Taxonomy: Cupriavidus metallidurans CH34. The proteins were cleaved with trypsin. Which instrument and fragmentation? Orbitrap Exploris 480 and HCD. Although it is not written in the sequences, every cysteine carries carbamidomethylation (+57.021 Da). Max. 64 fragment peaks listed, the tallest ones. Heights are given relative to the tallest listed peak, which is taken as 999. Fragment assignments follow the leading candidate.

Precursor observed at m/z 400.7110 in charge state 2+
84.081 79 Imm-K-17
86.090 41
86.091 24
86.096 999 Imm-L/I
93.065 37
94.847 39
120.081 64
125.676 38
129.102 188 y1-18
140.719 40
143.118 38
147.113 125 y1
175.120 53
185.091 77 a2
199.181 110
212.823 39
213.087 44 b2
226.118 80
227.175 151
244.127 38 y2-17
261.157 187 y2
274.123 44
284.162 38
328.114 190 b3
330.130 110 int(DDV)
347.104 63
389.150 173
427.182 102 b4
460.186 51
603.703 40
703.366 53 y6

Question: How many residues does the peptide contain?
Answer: Peptide length = 7 residues.

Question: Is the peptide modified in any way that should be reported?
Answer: Negative.

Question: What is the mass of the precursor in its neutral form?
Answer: With 1.00728 as the proton mass, (m/z − 1.00728) × 2 = 799.407 Da.

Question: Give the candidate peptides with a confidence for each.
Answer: PDDVINK
Match confidence: high

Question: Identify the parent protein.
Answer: Extra-cytoplasmic Solute Receptor protein (bug, Q1LR19), residues 263 to 269.

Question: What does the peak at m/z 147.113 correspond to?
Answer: m/z 147.113 is due to y1, that is, the last residue (K), charge 1+.

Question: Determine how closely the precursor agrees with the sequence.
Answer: The m/z calculates to 400.7111, so the error is -0.2 ppm.

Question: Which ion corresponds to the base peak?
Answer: It is Imm-L/I at m/z 86.096: the immonium ion of leucine or isoleucine.